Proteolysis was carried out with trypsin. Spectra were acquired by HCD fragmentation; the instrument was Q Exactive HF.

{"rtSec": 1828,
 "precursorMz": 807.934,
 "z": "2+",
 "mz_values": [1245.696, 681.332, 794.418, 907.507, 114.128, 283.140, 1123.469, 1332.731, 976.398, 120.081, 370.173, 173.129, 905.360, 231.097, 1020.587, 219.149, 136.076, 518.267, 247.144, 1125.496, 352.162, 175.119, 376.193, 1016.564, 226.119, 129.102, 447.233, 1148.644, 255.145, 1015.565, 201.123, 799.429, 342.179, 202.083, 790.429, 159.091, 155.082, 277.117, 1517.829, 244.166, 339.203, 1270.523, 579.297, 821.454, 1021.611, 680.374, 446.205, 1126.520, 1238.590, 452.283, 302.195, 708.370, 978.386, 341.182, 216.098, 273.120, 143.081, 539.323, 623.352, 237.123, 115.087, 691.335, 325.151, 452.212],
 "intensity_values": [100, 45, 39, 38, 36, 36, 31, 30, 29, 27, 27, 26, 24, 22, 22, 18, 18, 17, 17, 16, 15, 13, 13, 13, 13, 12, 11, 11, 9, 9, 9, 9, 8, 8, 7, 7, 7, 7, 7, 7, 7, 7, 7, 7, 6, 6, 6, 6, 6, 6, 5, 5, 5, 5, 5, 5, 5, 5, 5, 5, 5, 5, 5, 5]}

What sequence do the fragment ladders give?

The precursor sits at m/z 807.934 with charge 2+, so the neutral mass is 1613.853 Da.

y series, C-terminal end first, starting from the mass of water plus a proton (19.018):
y1 175.119: +156.101 = R
y3 376.193: +201.074 = maybe N + S; order not shown
y4 447.233: +71.040 = A
y5 518.267: +71.034 = A
y6 681.332: +163.065 = Y
y7 794.418: +113.086 = L/I
y8 907.507: +113.089 = L/I
y9 1020.587: +113.080 = L/I
y10 1148.644: +128.057 = Q
y11 1245.696: +97.052 = P
y12 1332.731: +87.035 = S
What is left from the last y ion to MH+: 282.13 = a gap, not read here

Stepping through the b ions from the N-terminus, beginning from a proton (1.007):
b2 155.082: +154.075 = maybe G + P; order not shown
b3 283.140: +128.058 = Q
b4 370.173: +87.033 = S
b? 708.370: +338.197 = a gap, not read here
b? 821.454: +113.084 = L/I

So far the sequence reads [154.075 Da]QSPQLLLYAA[201.074 Da]R, with masses in place of the unread parts. Any L could be I.

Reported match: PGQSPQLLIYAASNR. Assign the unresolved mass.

PG weighs 154.074, for the gap of 154.075.
SN weighs 201.075, for the gap of 201.074.
The peptide's calculated mass is 1613.853 Da.

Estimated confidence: almost certain, 99%
Annotated peaks: AA-28 internal = 115.087, Imm-Y = 136.076, AA internal = 143.081, b2 = 155.082, y1 = 175.119, SN internal = 202.083, QS internal = 216.098, PQ internal = 226.119, a3 = 255.145, GQS internal = 273.120, b3 = 283.140, PQL internal = 339.203, a4 = 342.179, b4-18 = 352.162, b4 = 370.173, y3 = 376.193, y4 = 447.233, y5 = 518.267, y11^2 = 623.352, a7 = 680.374, y6 = 681.332, b7 = 708.370, y7 = 794.418, precursor-17^2 = 799.429, b8 = 821.454, y8 = 907.507, y9 = 1020.587, y10 = 1148.644, y11 = 1245.696, y12 = 1332.731